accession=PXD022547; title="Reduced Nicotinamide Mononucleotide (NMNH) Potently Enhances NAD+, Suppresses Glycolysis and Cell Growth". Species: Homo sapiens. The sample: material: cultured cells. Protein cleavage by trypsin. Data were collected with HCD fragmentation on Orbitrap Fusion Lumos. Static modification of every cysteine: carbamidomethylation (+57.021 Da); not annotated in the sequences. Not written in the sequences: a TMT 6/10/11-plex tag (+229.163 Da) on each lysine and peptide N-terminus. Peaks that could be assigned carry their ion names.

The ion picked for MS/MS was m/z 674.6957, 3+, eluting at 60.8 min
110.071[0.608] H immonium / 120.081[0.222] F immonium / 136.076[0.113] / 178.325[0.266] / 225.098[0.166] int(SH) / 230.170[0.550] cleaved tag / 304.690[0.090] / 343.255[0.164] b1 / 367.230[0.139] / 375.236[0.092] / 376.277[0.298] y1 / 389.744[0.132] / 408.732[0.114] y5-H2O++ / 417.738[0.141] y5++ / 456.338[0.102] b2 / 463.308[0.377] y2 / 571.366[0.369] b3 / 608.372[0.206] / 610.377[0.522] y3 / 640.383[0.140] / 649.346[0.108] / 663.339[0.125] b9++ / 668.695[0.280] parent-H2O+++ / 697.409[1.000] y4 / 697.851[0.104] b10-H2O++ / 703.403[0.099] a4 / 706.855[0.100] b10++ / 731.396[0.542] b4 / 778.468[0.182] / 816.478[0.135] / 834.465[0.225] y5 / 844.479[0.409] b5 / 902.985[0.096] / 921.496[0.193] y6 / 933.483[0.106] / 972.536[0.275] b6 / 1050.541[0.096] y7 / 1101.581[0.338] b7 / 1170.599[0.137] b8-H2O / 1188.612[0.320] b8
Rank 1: LLDCLQESHSFSK
Chance of being right: 99%
Chemical formula: C83[13C]8H146N20[15N]2O27S
Theoretical neutral mass: 2021.0658 Da
Explained intensity: 81%
Bonds covered: 12 of 12
Source protein: Brefeldin A-inhibited guanine nucleotide-exchange protein 2 (ARFGEF2, Q9Y6D5)
Position in protein: 1614-1626
Organism: Homo sapiens
Measured neutral mass: 2021.065 Da
Residues whose order the peaks leave open: none